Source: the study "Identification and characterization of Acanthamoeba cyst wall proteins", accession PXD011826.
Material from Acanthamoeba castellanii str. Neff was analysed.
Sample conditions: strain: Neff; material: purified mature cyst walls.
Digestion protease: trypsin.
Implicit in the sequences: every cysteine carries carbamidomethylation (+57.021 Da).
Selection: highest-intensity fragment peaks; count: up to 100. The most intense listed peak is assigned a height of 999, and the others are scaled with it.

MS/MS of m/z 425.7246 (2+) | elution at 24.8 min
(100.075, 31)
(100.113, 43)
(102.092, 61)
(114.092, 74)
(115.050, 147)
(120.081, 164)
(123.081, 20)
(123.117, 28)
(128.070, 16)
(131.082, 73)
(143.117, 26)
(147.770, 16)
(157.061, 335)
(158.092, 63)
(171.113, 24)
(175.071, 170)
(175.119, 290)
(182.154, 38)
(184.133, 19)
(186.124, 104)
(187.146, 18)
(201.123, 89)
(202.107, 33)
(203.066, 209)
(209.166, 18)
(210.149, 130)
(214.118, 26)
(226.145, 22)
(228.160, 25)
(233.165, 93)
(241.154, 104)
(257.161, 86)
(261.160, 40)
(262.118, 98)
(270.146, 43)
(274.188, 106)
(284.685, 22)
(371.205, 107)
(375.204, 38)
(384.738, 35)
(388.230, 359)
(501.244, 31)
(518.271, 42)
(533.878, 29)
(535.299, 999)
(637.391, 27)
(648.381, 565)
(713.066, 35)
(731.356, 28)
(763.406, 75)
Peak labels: 175.119 y1 +R; 274.188 y2 +V; 388.230 y3 +N; 535.299 y4 +F; 648.381 y5 +L; 763.406 y6 +D; 203.066 b2 +SD; 158.092 y1-17; 257.161 y2-17; 371.205 y3-17; 518.271 y4-17; 175.071 a2; 186.124 NV-28 internal; 214.118 NV internal; 233.165 LF-28 internal; 261.160 LF internal; 262.118 FN internal; 375.204 LFN internal; 120.081 imm. F
Candidate: SDLFNVR, 99%
Theoretical neutral mass: 849.4345 Da | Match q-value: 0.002 | Termini: one end was not made by the enzyme | Order not fixed by the main ion series: none